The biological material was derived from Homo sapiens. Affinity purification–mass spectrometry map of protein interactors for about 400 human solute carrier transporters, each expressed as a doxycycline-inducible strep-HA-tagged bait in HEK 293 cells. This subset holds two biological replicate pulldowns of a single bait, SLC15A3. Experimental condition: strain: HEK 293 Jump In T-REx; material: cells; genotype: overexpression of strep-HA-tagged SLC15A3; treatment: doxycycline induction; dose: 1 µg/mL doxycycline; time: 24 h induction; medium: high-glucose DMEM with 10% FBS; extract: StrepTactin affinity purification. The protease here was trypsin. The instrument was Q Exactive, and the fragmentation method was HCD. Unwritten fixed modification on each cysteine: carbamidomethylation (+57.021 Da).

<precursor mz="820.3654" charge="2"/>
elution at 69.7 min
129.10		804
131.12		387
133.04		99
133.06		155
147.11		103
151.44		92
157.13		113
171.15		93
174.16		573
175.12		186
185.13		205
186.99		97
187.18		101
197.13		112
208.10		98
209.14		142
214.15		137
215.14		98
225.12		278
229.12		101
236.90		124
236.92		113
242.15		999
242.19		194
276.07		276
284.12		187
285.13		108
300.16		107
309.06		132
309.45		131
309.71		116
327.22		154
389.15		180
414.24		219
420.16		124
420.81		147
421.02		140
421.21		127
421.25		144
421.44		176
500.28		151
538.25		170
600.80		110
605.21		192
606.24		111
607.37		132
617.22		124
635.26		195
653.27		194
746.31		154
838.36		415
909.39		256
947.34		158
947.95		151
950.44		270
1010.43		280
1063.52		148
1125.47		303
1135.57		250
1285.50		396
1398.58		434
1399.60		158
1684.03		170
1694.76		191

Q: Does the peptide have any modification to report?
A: No, there is none to report.

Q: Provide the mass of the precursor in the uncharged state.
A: M = (m/z − 1.00728) × 2 = 1638.716 Da.

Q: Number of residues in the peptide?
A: It contains 14 residues.

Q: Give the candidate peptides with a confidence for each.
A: LQLCDTAGQDEFDK (confidence 0.99)

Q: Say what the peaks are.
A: [(147.11, "y1 +K"), (538.25, "y4 +EFD"), (653.27, "y5 +D"), (838.36, "y7 +GQ"), (909.39, "y8 +A"), (1010.43, "y9 +T"), (1125.47, "y10 +D"), (1285.50, "y11 +C"), (1398.58, "y12 +L"), (242.15, "b2 +LQ"), (129.10, "y1-H2O"), (635.26, "y5-H2O"), (225.12, "b2-NH3"), (214.15, "a2"), (389.15, "int. LCD"), (133.04, "Imm-C(cam)")]

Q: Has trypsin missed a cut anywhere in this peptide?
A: Missed sites: 0.

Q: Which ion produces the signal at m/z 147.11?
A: The m/z 147.11 peak is y1, meaning the last residue (K), charge 1+.

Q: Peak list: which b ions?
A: b2.

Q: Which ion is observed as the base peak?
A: m/z 242.15 corresponds to b2, i.e. the first 2 residues (LQ), charge 1+.